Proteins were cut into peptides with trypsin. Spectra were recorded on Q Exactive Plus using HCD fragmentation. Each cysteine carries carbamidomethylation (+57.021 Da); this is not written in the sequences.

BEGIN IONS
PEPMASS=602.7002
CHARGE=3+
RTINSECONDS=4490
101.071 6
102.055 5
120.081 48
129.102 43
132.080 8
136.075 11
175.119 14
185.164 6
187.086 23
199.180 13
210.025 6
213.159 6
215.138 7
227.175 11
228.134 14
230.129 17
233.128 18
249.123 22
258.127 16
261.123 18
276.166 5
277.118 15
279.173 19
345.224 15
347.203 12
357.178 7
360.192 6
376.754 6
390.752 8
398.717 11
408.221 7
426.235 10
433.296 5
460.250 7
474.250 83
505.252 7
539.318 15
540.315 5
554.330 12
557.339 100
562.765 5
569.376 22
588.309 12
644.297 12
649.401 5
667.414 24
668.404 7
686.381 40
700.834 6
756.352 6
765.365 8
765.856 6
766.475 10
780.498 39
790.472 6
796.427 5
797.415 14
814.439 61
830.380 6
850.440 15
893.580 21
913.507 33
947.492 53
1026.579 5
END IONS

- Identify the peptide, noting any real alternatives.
  ILKPGGTLIVQEPLATR (99%)

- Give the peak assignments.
  y5 557.339 | y7 814.439 | y6 686.381 | b8 780.498 | y8 913.507 | b7 667.414 | b9 893.580 | y5^2 279.173 | int. PGGTLI 539.318 | y1 175.119 | y7-NH3 797.415 | int. VQ 228.134 | a2 199.180 | y3 347.203 | y7-H2O^2 398.717 | b2 227.175 | int. PGGTL 426.235 | b8^2 390.752 | int. VQE 357.178 | int. TL 215.138 | int. IV-CO 185.164 | Imm-Q 101.071 | int. IV 213.159 | y7-H2O 796.427 | y2 276.166 | Imm-E 102.055 | y5-NH3 540.315 | b7-H2O 649.401

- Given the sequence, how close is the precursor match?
  Calculation gives m/z 602.6998, hence an error of +0.7 ppm.

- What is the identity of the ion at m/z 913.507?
  m/z 913.507 is assigned as y8, that is, the last 8 residues (VQEPLATR), charge 1+.